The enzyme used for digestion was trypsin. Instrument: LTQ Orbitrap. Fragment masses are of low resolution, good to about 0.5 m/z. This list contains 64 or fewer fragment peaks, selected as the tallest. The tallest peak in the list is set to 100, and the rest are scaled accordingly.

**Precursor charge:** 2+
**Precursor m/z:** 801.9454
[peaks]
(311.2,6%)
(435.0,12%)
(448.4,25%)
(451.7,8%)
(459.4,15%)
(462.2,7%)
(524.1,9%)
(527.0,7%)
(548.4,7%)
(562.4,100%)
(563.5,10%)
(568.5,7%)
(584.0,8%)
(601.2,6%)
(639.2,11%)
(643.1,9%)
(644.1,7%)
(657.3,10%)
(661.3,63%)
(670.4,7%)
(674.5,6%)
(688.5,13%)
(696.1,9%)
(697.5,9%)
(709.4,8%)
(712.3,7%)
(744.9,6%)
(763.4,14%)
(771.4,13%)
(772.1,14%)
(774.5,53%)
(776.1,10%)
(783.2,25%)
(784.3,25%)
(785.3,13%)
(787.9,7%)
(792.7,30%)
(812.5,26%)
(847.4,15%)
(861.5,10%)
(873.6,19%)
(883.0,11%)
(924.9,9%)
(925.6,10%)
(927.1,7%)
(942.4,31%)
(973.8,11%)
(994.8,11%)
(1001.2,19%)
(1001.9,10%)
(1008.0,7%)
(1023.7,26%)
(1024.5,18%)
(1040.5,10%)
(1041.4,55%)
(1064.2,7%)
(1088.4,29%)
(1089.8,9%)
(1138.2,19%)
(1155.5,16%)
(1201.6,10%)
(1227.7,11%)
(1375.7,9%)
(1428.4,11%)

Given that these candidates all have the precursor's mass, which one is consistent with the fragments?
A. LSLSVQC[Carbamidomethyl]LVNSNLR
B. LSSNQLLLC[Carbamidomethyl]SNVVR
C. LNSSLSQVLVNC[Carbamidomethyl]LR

Candidate C: LNSSLSQVLVNC[Carbamidomethyl]LR. Matching the b and y ions to the spectrum gives 3 for A, 5 for B and 15 for C.

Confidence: confident, 99%
Peak annotations: {"448.4": "y3", "562.4": "y4", "563.5": "y4 13C", "601.2": "y10++", "661.3": "y5", "688.5": "y12++", "712.3": "b7-H2O", "774.5": "y6", "792.7": "parent-H2O++", "873.6": "y7", "925.6": "b9-NH3", "942.4": "b9", "1001.2": "y8", "1041.4": "b10", "1088.4": "y9", "1155.5": "b11", "1201.6": "y10", "1375.7": "y12"}